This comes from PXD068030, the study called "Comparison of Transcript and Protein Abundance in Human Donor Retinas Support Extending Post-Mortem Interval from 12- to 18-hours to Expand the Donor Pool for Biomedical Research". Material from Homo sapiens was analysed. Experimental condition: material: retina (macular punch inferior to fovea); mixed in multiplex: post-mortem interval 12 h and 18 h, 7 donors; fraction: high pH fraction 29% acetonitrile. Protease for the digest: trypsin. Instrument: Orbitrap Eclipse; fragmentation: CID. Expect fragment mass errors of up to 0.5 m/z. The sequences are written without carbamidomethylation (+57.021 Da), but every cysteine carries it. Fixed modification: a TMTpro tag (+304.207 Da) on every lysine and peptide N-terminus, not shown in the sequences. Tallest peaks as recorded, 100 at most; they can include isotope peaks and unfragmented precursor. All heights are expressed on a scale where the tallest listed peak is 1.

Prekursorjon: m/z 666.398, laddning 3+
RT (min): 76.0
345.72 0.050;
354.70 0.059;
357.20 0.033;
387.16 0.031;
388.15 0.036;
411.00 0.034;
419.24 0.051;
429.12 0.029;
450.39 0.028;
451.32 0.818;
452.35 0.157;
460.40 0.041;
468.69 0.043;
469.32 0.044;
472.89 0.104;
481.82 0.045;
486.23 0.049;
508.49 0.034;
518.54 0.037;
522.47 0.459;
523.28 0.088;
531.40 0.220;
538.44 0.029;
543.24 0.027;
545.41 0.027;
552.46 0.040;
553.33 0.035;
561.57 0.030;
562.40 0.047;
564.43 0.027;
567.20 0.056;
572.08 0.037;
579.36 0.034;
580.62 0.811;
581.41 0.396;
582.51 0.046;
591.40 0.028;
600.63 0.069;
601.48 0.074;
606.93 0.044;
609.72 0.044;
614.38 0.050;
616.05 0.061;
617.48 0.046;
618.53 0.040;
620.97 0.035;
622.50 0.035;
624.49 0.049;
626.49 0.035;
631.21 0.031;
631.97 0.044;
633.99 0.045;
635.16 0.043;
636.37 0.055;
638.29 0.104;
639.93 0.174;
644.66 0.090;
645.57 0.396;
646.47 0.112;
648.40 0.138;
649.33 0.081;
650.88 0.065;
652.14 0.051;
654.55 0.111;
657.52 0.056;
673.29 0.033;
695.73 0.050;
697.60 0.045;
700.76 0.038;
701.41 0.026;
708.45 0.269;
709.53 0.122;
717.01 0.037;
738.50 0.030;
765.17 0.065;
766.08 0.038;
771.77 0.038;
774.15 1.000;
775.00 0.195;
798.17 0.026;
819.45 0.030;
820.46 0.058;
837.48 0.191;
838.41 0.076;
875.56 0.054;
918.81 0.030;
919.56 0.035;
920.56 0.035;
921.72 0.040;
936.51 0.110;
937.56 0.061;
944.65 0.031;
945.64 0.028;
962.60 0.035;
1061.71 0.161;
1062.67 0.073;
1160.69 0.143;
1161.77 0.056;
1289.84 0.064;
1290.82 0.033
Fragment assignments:
451.32  y1
708.45  y3
837.48  y4
936.51  y5
531.40  b2
875.56  b6
962.60  b7
1061.71  b8
1160.69  b9
1289.84  b10
645.57  b10++
774.15  b12++
819.45  y4-H2O
820.46  y4-NH3
919.56  y5-NH3
472.89  b7-H2O++
522.47  b8-H2O++
580.62  b9++ or y2
452.35  y1 iso1
838.41  y4 iso1
937.56  y5 iso1
1062.67  b8 iso1
1161.77  b9 iso1
1290.82  b10 iso1
Top candidate: LISSGLSVVEQEK
Confidence in the match: 99%
Mods: only the fixed ones | Molecular formula: C76[13C]14H155N17[15N]4O28 | Calculated monoisotopic mass: 1996.1702 Da | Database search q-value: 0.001 | Protein match: Gamma-enolase (ENO2, P09104) | Position in protein: 77-89 | Protein's organism: Homo sapiens | Measured neutral mass: 1996.172 Da